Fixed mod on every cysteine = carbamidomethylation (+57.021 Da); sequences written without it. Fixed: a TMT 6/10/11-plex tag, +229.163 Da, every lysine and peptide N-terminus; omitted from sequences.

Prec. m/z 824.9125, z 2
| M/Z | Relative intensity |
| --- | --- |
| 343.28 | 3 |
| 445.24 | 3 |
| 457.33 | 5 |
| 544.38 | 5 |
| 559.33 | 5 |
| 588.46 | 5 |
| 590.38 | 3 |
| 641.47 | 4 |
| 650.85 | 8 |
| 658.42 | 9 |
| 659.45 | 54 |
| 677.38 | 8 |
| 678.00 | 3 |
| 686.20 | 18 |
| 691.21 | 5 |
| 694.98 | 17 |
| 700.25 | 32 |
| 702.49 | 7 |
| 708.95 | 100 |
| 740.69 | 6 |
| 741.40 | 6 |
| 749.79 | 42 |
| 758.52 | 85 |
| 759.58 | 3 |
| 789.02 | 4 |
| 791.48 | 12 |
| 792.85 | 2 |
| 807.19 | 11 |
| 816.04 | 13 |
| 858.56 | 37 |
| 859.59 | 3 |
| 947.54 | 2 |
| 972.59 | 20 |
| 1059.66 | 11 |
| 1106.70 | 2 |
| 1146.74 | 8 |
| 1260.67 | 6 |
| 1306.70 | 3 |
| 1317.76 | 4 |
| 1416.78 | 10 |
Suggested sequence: INMNGVNSSNGVVD, 0.99
Modifications: only the fixed ones
Elemental formula: C64[13C]4H114N19[15N]O25S
Theoretical neutral mass: 1647.8089 Da
Error: +0.9 ppm
Explained intensity: 28%
Bonds covered: 11 of 13
Species: Homo sapiens
Measured neutral mass: 1647.810 Da
Residues whose order the peaks leave open: G5-V6, V13-D14
Matched peaks: 590.38 [y6], 677.38 [y7], 791.48 [y8], 947.54 [y10], 1306.70 [y13], 343.28 [b1], 457.33 [b2], 588.46 [b3], 702.49 [b4], 858.56 [b6], 972.59 [b7], 1059.66 [b8], 1146.74 [b9], 1260.67 [b10], 1317.76 [b11], 1416.78 [b12], 741.40 [b5-H2O], 816.04 [precursor-H2O++], 859.59 [b6 isotope]

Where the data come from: The material is from Homo sapiens. Sample details: run type: fraction series; strain: Jurkat; material: cells; health: T-cell acute lymphoblastic leukemia cell line; time: 4 hours; tmt channels: vehicle (DMSO) x3, ALV1 1 µM, ALV2 1 µM; fraction: 13. enzyme=trypsin. The instrument was Orbitrap Fusion Lumos, and the fragmentation method was CID. Fragment tolerance: 0.5 m/z.